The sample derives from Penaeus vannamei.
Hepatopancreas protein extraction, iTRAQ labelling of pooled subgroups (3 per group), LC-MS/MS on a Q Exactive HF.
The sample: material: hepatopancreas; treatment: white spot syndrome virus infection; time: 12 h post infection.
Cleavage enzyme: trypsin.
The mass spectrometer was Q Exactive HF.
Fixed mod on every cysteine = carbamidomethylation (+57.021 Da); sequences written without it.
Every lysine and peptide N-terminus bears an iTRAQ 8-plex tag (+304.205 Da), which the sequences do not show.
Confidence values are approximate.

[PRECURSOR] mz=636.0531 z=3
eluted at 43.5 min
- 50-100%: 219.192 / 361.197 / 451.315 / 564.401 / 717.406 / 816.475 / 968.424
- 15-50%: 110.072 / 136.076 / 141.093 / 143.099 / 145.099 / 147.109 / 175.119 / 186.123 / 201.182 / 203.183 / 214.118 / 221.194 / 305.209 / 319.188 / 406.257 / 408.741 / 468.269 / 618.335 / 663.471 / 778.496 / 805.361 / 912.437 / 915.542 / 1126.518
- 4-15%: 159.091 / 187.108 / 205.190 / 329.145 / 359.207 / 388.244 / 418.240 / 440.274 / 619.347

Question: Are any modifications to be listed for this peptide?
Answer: None to report.

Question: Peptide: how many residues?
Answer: It contains 12 residues.

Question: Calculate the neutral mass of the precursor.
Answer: 1905.137 Da, obtained as 3 × (m/z − 1.00728).

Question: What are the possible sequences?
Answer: TPDVVVNVDVIK (confidence 99%)

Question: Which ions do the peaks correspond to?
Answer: y(1) (451.315), y(2) (564.401), y(3) (663.471), y(4) (778.496), b(1) (406.257), b(3) (618.335), b(4) (717.406), b(5) (816.475), b(6) (915.542), VN-CO internal (186.123), VN internal (214.118), NVD internal (329.145), cleaved tag (305.209)

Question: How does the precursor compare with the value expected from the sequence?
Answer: Error -1.1 ppm vs. calculated m/z 636.0538.

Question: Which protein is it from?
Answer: Putative THUMP domain-containing protein 1-like isoform X1 (C7M84_010408, A0A423T4I7), residues 174 to 185.

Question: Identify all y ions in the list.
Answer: y1, y2, y3 and y4.

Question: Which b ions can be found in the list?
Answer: b1, b3, b4, b5 and b6.